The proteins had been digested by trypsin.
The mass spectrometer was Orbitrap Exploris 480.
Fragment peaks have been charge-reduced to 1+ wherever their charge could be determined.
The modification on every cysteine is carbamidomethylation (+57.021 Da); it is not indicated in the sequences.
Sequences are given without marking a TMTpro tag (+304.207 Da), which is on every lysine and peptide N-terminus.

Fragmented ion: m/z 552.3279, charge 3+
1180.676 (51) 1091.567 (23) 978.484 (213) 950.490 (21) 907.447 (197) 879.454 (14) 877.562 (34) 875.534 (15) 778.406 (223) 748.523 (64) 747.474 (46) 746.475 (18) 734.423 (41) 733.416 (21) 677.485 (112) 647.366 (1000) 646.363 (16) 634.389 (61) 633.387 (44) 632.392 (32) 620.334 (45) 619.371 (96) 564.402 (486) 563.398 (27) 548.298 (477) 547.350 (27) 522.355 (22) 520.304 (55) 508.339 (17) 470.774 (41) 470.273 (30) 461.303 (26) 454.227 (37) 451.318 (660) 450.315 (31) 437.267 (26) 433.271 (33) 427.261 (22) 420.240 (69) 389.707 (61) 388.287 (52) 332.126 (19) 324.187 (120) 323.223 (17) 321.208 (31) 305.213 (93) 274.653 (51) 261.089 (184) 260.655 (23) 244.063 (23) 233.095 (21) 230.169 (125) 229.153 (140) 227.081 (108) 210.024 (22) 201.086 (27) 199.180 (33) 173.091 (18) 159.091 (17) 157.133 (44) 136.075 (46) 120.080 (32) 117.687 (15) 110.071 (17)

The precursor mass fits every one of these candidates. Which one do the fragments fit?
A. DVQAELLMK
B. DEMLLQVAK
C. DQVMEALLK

C
Matched b and y ions by option: 3 for A, 3 for B and 12 for C.

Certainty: 0.99
Peaks accounted for: 451.318: y1; 564.402: y2; 677.485: y3; 748.523: y4; 877.562: y5; 420.240: b1; 548.298: b2; 647.366: b3; 778.406: b4; 907.447: b5; 978.484: b6; 1091.567: b7; 520.304: a2; 619.371: a3; 879.454: a5; 950.490: a6; 173.091: internal EA-CO; 201.086: internal EA; 233.095: internal ME-CO; 261.089: internal ME; 332.126: internal MEA; 305.213: intact tag